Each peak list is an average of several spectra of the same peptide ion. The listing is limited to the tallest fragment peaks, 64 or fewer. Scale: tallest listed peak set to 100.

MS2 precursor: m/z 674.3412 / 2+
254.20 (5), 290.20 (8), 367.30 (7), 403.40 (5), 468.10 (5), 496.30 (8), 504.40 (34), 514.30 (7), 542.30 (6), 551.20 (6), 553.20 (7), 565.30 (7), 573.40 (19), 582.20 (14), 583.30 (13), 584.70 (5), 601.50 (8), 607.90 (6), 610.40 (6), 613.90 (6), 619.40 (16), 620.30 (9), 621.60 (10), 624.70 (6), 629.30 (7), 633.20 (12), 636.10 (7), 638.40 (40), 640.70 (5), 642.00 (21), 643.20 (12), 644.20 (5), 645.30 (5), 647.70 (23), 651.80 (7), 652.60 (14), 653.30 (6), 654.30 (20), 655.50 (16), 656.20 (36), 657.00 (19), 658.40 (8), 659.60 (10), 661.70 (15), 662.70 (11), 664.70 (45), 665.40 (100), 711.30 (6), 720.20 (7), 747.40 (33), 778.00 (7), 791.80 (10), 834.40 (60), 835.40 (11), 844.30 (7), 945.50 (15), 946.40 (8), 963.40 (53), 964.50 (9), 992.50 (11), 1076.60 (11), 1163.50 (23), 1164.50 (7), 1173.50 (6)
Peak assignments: y2 at 290.20, y3 at 403.40, y4 at 504.40, y5 at 619.40, y7 at 747.40, y8 at 834.40, y9 at 963.40, y10 at 1076.60, y11 at 1163.50, b5 at 514.30, b6 at 601.50, b9 at 844.30, b10 at 945.50, b12 at 1173.50, y6-H2O at 658.40, b3-H2O at 254.20, b4-H2O at 367.30, b5-H2O at 496.30, b7-H2O at 654.30, a6 or y11-H2O++ at 573.40, p-H2O++ at 665.40, y5 isotope at 620.30, y8 isotope at 835.40, y9 isotope at 964.50, y11 isotope at 1164.50
Match: IASIESAGDTLDR, confident, 99%
PTMs: none
Elemental formula: C55H94N16O23
Protein: Exocyst complex component sec15 (sec15, O75006)
Order not fixed by the main ion series: I1-A2, A7-G8

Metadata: The sample was sourced from Schizosaccharomyces pombe. Fragmented using CID. Expect fragment mass errors of up to 0.5 m/z.